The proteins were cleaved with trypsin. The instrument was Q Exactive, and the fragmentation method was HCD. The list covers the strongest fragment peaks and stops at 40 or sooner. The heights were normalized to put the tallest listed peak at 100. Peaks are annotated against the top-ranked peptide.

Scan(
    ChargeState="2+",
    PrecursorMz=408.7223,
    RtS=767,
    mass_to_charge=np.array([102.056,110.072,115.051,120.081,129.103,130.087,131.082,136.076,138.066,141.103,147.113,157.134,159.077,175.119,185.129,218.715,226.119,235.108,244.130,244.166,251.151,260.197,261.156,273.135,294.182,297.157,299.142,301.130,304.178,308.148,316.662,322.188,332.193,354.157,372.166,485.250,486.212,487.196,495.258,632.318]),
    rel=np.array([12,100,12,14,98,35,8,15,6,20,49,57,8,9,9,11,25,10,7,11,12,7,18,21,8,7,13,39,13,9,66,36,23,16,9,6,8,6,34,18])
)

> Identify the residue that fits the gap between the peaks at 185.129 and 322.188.
The gap amounts to 137.059; the matching residue is histidine (H) at residue mass 137.059.

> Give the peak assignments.
| m/z | ion |
|---|---|
| 147.113 | y1 |
| 261.156 | y2 |
| 332.193 | y3 |
| 495.258 | y4 |
| 632.318 | y5 |
| 316.662 | y5++ |
| 185.129 | b2 |
| 322.188 | b3 |
| 485.250 | b4 |
| 129.103 | y1-H2O |
| 130.087 | y1-NH3 |
| 244.130 | y2-NH3 |
| 308.148 | y5-NH3++ |
| 304.178 | b3-H2O |
| 157.134 | a2 |
| 235.108 | int(YA) |
| 251.151 | int(LH) |
| 273.135 | int(HY-CO) |
| 301.130 | int(HY) |
| 372.166 | int(HYA) |
| 486.212 | int(HYAN) |
| 110.072 | immonium H |
| 136.076 | immonium Y |

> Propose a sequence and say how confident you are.
ALHYANK
Estimated confidence: almost certain, 98%
Close rivals: n/a

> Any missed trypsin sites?
No, none.